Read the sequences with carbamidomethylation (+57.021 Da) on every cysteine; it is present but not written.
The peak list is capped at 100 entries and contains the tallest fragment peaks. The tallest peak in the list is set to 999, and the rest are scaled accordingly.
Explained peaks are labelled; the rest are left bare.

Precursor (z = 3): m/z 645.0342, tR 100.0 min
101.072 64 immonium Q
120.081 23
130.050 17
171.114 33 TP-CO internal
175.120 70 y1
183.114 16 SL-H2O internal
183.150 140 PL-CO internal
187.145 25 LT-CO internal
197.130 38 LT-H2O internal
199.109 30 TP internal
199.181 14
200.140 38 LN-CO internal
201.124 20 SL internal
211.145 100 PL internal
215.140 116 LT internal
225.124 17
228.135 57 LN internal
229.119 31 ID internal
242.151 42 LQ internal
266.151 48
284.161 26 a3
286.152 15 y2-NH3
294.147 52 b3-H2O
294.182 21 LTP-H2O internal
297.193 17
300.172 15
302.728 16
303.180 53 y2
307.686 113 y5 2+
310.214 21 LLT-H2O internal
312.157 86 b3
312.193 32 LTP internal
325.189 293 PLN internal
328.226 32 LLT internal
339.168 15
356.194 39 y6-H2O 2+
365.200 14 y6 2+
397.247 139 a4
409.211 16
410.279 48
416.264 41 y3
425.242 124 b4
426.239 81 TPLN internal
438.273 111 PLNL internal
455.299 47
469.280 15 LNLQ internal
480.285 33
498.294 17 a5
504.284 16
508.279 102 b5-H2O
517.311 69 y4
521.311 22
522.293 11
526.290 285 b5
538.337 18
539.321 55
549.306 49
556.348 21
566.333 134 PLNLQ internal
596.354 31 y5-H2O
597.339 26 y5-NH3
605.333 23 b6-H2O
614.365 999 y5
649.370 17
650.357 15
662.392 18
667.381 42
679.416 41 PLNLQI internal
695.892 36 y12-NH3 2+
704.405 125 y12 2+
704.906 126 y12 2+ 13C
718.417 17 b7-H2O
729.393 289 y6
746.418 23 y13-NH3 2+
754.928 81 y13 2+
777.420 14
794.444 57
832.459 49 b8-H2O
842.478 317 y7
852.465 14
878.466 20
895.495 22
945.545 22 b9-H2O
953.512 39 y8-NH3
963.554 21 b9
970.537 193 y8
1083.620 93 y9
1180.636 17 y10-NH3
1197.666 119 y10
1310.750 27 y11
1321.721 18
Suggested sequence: [-17.0265]-QSLLTPLNLQIDPTIQR [confident, 99%]
Mods: cyclisation to pyroglutamate on the N-terminus | Formula: C86H145N23O27 | Precursor mass error: +6.6 ppm | Intensity explained: 88% | Bond coverage: 14 of 16 | Source protein: Keratin, type II cytoskeletal 6A (KRT6A, P02538) | Residues: 142-158 | Protein's organism: Homo sapiens

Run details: The sample analysed here came from Homo sapiens. Sample conditions: material: saliva; clinical group: healthy; fraction: 1. Peptides were fragmented with HCD.